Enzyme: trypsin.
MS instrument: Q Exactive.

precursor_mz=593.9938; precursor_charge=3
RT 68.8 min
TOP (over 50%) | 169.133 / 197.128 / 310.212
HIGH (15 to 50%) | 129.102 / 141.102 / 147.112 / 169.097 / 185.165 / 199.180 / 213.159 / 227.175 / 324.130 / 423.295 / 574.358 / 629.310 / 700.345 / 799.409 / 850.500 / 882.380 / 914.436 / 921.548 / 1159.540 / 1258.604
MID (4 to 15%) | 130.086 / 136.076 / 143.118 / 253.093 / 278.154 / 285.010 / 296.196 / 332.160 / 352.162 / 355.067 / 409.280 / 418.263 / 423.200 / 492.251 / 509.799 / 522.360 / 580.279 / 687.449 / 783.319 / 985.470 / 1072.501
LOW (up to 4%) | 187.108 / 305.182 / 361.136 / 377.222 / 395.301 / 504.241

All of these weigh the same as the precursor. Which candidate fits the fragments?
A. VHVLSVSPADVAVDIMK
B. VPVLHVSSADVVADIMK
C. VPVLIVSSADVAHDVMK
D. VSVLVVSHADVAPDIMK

VPVLIVSSADVAHDVMK, candidate C.

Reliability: 0.99
Marked peaks: 129.102 = y1-18, 130.086 = y1-17, 147.112 = y1, 169.097 = int(VS-18), 169.133 = a2, 185.165 = int(VL-28), 187.108 = int(VS), 197.128 = b2, 199.180 = int(LI-28), 213.159 = int(VL), 227.175 = int(LI), 253.093 = int(HD), 278.154 = y2, 296.196 = b3, 310.212 = int(PVL), 324.130 = int(AHD), 352.162 = int(HDV), 361.136 = int(SSAD), 377.222 = y3, 409.280 = b4, 423.200 = int(DVAH), 423.295 = int(PVLI), 492.251 = y4, 522.360 = b5, 580.279 = y11^2, 629.310 = y5, 700.345 = y6, 799.409 = y7, 914.436 = y8, 985.470 = y9, 1072.501 = y10, 1159.540 = y11, 1258.604 = y12